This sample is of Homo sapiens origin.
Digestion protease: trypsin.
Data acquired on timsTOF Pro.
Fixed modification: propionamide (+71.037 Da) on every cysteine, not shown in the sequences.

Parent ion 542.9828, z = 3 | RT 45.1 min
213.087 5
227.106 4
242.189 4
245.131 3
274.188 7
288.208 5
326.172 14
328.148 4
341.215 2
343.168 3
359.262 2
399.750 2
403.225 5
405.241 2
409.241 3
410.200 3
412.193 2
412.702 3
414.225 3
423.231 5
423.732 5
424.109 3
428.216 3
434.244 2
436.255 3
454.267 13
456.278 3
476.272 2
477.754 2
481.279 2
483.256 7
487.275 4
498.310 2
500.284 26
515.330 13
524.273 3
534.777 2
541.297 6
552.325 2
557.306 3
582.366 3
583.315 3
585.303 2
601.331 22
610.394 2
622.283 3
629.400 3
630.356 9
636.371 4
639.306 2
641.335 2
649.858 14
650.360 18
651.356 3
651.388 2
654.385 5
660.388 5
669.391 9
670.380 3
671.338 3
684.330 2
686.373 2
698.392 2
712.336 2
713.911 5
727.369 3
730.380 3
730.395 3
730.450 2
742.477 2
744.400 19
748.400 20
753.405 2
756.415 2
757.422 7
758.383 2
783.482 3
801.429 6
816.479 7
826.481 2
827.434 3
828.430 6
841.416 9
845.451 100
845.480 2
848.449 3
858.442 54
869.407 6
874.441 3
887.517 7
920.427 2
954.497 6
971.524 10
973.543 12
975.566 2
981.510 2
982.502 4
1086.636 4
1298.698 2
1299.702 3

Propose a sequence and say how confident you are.
* ISKPDLKPFTPEVR, probability 99%

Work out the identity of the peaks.
y2 at 274.188 | y3 at 403.225 | y4 at 500.284 | y5 at 601.331 | y6 at 748.400 | y7 at 845.451 | y7^2 at 423.231 | y8 at 973.543 | y8^2 at 487.275 | y9 at 1086.636 | y11 at 1298.698 | y11^2 at 649.858 | y12^2 at 713.911 | y12^3 at 476.272 | y13^2 at 757.422 | b5 at 541.297 | b6 at 654.385 | y4-17 at 483.256 | y5-18 at 583.315 | y6-18 at 730.395 | y7-18 at 827.434 | y7-17 at 828.430 | y7-18^2 at 414.225 | y11-17^2 at 641.335 | b4-17 at 409.241 | b5-17 at 524.273 | b6-18 at 636.371 | int. PD at 213.087 | int. PDL at 326.172 | int. TPE at 328.148 | int. SKPD at 428.216 | int. KPDL at 454.267 | int. PFTPEV at 671.338 | int. PDLKPF at 698.392 | y7^2 M+1 at 423.732 | y11^2 M+1 at 650.360 | y11 M+1 at 1299.702